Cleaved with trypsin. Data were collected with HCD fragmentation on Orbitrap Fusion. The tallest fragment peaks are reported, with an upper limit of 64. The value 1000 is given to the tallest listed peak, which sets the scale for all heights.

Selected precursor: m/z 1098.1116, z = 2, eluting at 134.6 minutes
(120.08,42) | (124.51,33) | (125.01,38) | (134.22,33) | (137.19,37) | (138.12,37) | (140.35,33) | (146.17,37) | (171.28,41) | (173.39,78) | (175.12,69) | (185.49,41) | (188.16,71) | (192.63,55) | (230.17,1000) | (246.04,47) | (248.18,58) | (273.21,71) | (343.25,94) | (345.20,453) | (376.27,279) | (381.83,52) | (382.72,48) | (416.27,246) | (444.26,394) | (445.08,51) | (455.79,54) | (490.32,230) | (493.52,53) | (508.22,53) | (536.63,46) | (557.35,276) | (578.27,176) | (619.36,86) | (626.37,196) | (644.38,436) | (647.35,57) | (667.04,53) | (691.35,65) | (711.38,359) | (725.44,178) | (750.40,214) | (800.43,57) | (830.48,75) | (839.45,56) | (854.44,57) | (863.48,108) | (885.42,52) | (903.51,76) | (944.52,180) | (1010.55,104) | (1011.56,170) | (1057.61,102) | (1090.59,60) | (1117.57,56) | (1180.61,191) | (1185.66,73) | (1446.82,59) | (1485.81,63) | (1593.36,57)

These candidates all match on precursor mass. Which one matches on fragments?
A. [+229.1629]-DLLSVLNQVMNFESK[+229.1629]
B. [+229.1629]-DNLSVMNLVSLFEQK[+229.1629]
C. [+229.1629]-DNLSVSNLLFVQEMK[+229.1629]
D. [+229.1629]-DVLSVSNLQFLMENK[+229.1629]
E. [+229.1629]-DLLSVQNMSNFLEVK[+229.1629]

Pick D, [+229.1629]-DVLSVSNLQFLMENK[+229.1629]. For the b and y ions, the match counts are 2 for A, 2 for B, 5 for C, 14 for D and 2 for E.

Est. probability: 0.99
Fragment annotation: 376.27: y1, 490.32: y2, 619.36: y3, 750.40: y4, 863.48: y5, 1010.55: y6, 345.20: b1, 444.26: b2, 557.35: b3, 644.38: b4, 830.48: b6, 944.52: b7, 1057.61: b8, 1185.66: b9, 626.37: b4-H2O, 725.44: b5-H2O, 416.27: a2, 120.08: imm. F, 230.17: cleaved tag